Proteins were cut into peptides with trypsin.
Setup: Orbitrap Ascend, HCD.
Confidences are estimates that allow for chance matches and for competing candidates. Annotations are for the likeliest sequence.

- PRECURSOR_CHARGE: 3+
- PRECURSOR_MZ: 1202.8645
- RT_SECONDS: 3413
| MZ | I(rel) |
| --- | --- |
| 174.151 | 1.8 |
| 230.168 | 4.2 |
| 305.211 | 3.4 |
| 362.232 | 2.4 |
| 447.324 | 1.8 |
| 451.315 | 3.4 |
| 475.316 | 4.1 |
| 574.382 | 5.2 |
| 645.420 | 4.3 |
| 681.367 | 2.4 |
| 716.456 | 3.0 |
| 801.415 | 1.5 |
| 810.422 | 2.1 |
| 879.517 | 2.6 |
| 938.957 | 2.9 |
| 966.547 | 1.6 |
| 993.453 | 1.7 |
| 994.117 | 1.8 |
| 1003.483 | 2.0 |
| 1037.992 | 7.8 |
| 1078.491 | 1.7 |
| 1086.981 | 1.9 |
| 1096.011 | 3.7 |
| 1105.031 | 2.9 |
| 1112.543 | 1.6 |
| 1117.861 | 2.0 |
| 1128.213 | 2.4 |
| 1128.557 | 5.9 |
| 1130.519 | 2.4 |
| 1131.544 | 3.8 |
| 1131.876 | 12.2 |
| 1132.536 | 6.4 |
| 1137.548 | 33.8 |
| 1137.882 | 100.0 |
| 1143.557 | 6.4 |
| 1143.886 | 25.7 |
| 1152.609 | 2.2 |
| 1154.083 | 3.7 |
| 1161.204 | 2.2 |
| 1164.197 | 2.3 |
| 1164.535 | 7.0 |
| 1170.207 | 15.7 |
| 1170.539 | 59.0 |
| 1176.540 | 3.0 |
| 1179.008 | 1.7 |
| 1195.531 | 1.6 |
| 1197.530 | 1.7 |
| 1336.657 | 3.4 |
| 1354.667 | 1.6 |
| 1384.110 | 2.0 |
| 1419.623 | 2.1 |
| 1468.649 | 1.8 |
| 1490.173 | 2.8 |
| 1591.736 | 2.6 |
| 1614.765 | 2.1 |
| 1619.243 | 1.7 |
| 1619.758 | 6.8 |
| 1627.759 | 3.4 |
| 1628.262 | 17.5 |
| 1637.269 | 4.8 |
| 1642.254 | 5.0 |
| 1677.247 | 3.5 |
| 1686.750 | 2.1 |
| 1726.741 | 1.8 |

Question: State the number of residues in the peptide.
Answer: It has 26 residues.

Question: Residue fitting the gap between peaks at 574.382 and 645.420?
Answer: The difference is 71.038, which corresponds to alanine (A), residue mass 71.037.

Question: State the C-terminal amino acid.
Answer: K = lysine.

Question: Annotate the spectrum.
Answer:
intact tag	305.211
b1	362.232
a2	447.324
y1	451.315
b2	475.316
b3	574.382
b4	645.420
y9++	681.367
b5	716.456
b6	879.517
y13++	938.957
b7	966.547
y14++	1003.483
y15-H3PO4++	1037.992
y15++	1086.981
b9	1152.609
prec-H3PO4+++	1170.207
prec-H3PO4+++ isotope	1170.539
y17-H3PO4++	1179.008
b11-H3PO4	1336.657

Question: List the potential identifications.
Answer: (tmtpro)-GLVAAYSGES(ph)DS(ph)EEEQERGGPEREEK(tmtpro)
Match probability: 99%